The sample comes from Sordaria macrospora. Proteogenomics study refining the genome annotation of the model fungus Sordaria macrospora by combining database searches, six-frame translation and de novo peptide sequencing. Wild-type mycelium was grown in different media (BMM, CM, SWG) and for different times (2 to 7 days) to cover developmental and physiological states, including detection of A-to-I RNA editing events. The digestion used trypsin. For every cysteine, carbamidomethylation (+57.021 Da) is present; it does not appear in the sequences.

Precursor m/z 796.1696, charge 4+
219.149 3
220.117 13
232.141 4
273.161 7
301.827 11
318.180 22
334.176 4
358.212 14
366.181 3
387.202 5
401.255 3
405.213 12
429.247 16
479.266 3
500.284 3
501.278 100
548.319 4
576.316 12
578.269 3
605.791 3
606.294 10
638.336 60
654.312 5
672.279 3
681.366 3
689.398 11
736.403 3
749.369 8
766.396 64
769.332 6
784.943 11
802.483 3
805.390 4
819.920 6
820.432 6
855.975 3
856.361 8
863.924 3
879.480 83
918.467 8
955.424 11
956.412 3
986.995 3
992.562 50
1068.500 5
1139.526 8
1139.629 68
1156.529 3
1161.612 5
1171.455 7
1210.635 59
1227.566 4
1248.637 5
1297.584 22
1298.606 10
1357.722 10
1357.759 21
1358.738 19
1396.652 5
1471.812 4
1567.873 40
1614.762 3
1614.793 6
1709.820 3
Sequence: AFVSPPQHGHDWLAAPIFAFLIQHPATGR
Match probability: 90%
Other contenders: none
Modified residues: none | Theoretical neutral mass: 3180.6410 Da | Bonds covered: 10 of 28 | From protein: Metallo-beta-lactamase domain-containing protein (SMACR_07719, A0A8S8ZB48) | Protein positions: 34-62 | Species: Sordaria macrospora | Order not shown by the fragments: A1-V3, P5-A15, P16-A19, P25-T27, G28-R29
Labelled peaks:
219.149 3 n/a
220.117 13 n/a
232.141 4 y2
273.161 7 n/a
301.827 11 n/a
318.180 22 b3
334.176 4 internal FVS
358.212 14 internal PIF
366.181 3 internal FAF
387.202 5 b4-H2O
401.255 3 n/a
405.213 12 b4
429.247 16 internal APIF
479.266 3 internal IFAF
500.284 3 n/a
501.278 100 y5
548.319 4 n/a
576.316 12 internal PIFAF
578.269 3 b11-H2O 2+
605.791 3 n/a
606.294 10 n/a
638.336 60 y6
654.312 5 internal PPQHGH
672.279 3 n/a
681.366 3 n/a
689.398 11 internal PIFAFL
736.403 3 n/a
749.369 8 y7-NH3
766.396 64 y7
769.332 6 n/a
784.943 11 n/a
802.483 3 n/a
805.390 4 n/a
819.920 6 n/a
820.432 6 n/a
855.975 3 n/a
856.361 8 n/a
863.924 3 n/a
879.480 83 y8
918.467 8 n/a
955.424 11 n/a
956.412 3 n/a
986.995 3 n/a
992.562 50 y9
1068.500 5 n/a
1139.526 8 n/a
1139.629 68 y10
1156.529 3 n/a
1161.612 5 n/a
1171.455 7 n/a
1210.635 59 n/a
1227.566 4 n/a
1248.637 5 n/a
1297.584 22 n/a
1298.606 10 n/a
1357.722 10 n/a
1357.759 21 n/a
1358.738 19 n/a
1396.652 5 n/a
1471.812 4 n/a
1567.873 40 y14
1614.762 3 n/a
1614.793 6 b15
1709.820 3 n/a